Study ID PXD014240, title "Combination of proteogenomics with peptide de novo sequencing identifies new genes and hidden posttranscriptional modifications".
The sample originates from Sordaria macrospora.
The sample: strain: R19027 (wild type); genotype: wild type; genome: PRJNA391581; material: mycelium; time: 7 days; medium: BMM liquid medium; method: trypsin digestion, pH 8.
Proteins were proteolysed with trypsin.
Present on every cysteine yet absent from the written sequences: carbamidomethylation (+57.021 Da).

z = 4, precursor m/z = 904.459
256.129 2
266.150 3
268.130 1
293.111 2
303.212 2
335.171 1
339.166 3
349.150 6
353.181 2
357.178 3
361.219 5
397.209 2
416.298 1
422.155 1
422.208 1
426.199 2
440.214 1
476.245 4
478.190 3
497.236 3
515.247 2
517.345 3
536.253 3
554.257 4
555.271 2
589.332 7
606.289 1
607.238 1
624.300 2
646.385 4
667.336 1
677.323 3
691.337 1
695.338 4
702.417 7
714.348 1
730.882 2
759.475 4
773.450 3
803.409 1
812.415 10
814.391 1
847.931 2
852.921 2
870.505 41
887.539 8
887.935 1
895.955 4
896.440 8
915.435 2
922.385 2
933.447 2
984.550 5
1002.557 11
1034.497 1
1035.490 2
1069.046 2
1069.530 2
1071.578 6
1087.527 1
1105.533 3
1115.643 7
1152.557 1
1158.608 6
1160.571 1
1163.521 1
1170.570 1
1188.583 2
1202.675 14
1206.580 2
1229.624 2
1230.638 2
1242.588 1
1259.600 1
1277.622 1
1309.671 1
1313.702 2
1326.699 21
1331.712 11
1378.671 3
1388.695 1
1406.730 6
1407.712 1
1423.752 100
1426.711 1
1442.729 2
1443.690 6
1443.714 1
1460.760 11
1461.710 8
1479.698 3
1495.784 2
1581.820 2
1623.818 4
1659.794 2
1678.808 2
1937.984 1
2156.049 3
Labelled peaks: 256.129 internal SAP, 266.150 internal APP, 353.181 internal SAPP, 357.178 internal PTSA, 361.219 y3, 397.209 internal TPTP, 440.214 internal PPASS, 476.245 y4, 515.247 internal PTSASA, 554.257 internal PPASSN, 589.332 y5, 702.417 y6, 773.450 y7, 814.391 b8-H2O, 870.505 y8, 887.935 b18²⁺, 915.435 b9-H2O, 933.447 b9, 984.550 y9, 1034.497 b10, 1071.578 y10, 1087.527 b11-H2O, 1105.533 b11, 1158.608 y11, 1188.583 b12-H2O, 1206.580 b12, 1259.600 b13-H2O, 1277.622 b13, 1309.671 y13-NH3, 1326.699 y13, 1378.671 b14, 1406.730 y14-NH3, 1423.752 y14, 1426.711 y30-H2O²⁺, 1461.710 b15-H2O, 1479.698 b15, 1581.820 y16, 1659.794 b17-H2O, 1937.984 y20
Top candidate: ELKEGSTSTTATATTPTPTSASAPPASSNPALIDSVR (confidence 99%)
Modifications: none
Molecular formula: C151H252N42O60
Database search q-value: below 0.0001
From protein: VPS9 domain-containing protein (SMACR_02200, A0A8S8ZMQ9)
Location: 615-651
Order not shown by the fragments: E1-T9, P16-T17, T19-A21, S22-A23, P25-A26, S35-R37